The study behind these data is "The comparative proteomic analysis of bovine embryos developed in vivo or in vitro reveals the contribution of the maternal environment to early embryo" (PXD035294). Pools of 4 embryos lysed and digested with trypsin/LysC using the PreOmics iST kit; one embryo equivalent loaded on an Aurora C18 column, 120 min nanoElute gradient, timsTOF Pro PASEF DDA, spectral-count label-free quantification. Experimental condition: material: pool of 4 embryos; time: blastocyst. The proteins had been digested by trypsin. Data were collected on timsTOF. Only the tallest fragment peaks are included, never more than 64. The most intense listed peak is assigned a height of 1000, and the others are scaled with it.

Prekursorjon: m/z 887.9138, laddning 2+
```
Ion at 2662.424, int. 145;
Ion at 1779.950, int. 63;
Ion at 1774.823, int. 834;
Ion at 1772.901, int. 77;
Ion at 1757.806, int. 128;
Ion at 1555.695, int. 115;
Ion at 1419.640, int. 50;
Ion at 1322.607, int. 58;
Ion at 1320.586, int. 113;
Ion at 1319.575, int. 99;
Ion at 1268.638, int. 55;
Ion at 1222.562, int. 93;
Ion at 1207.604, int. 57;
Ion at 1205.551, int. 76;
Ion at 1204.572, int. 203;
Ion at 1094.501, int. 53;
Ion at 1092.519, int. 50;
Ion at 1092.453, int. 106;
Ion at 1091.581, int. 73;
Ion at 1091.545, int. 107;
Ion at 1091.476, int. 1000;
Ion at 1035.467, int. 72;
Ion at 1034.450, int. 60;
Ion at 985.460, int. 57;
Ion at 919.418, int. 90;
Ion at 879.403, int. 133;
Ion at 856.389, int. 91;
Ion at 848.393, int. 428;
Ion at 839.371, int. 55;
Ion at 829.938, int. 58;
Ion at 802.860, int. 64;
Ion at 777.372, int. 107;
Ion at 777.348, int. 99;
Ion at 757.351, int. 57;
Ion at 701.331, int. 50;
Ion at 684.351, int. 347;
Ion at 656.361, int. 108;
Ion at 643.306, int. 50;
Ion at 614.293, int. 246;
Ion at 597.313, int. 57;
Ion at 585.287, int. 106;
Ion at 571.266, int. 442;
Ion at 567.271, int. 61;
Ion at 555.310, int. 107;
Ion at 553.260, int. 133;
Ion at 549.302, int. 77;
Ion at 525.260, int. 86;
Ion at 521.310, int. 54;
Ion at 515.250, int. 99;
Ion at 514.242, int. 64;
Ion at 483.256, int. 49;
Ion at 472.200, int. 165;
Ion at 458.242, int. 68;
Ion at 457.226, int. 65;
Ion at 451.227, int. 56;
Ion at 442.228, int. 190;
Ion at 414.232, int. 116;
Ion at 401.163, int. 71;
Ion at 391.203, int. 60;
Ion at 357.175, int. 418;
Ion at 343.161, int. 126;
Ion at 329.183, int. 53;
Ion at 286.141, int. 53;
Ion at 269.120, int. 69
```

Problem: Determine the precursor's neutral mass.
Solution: The m/z less the proton mass (1.00728), all multiplied by 2, is 1773.813 Da.

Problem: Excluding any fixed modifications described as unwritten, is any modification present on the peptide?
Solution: No modification to report.

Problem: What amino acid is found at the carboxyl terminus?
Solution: R (arginine).

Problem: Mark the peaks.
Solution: 451.227 y3 +FER, 614.293 y4 +Y, 777.348 y5 +Y, 848.393 y6 +A, 919.418 y7 +A, 1034.450 y8 +D, 1091.476 y9 +G, 1204.572 y10 +I, 1319.575 y11 +D, 802.860 y14 2+ +GEV, 357.175 b4, 571.266 b6 +VD, 684.351 b7 +I, 856.389 b9 +GD, 701.331 y12-NH3 2+, 553.260 b6-H2O, 656.361 a7, 879.403 p-NH3 2+, 1774.823 p, 401.163 internal-GEVD, 457.226 internal-EVDI, 1320.586 y11 isotope

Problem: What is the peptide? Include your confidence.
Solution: VAGEVDIGDAAYYFER
Match confidence: 99%
Other candidates: n/a

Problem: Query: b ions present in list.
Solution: b4, b6, b7 and b9.

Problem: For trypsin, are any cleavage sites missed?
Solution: The peptide contains none.